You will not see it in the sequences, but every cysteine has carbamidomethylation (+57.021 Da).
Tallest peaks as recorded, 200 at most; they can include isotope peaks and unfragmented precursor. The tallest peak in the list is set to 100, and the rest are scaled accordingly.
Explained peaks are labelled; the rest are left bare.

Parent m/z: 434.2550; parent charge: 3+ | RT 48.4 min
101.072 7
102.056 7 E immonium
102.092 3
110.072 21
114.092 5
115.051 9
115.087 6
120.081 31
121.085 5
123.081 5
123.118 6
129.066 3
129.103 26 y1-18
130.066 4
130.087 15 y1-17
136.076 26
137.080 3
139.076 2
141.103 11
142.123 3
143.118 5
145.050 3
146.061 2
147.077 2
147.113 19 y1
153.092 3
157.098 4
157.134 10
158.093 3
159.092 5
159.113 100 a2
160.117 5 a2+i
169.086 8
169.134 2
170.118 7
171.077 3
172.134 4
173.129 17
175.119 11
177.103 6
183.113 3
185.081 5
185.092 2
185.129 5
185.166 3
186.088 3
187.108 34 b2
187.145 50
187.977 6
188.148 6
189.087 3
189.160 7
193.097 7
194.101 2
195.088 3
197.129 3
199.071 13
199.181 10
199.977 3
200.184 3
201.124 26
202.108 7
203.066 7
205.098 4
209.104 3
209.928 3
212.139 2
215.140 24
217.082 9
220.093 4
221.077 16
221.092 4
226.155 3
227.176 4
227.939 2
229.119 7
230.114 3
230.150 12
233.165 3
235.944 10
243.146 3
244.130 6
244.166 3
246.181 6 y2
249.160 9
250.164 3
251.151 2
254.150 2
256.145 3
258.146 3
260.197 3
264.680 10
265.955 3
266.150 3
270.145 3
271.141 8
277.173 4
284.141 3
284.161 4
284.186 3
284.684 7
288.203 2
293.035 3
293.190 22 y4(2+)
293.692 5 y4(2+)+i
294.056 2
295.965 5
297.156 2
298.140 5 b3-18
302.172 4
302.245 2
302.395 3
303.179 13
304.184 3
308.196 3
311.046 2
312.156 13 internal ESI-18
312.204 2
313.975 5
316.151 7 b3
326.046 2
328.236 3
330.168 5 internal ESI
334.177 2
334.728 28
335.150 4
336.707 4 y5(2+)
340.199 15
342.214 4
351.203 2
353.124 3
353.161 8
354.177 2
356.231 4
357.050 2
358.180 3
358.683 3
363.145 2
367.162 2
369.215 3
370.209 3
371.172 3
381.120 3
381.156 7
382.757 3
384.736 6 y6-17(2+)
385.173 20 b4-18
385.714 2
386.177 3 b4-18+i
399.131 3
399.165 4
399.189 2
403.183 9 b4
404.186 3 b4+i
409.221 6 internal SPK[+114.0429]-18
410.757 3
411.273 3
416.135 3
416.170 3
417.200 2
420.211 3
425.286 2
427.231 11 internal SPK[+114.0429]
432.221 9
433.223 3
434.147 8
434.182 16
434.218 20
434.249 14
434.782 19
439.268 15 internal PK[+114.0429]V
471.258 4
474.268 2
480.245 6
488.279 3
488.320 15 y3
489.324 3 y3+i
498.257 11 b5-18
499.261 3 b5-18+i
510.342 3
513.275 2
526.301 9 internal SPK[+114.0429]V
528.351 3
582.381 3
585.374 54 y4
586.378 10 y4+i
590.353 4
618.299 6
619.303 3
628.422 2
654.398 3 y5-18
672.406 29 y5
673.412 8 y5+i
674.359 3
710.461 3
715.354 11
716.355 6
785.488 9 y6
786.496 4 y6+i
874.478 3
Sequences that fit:
- SVESIISPK[+114.0429]VK (secure, 99%)
Formula: C57H101N15O19; Cleavages seen: 9 of 10; Peptide ends: one end was not made by the enzyme; Order not fixed by the main ion series: S1-V2

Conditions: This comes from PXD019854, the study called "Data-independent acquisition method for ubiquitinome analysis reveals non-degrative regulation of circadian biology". The sample was taken from Homo sapiens. The protease used was trypsin. Precursors were fragmented using HCD; instrument: Q Exactive.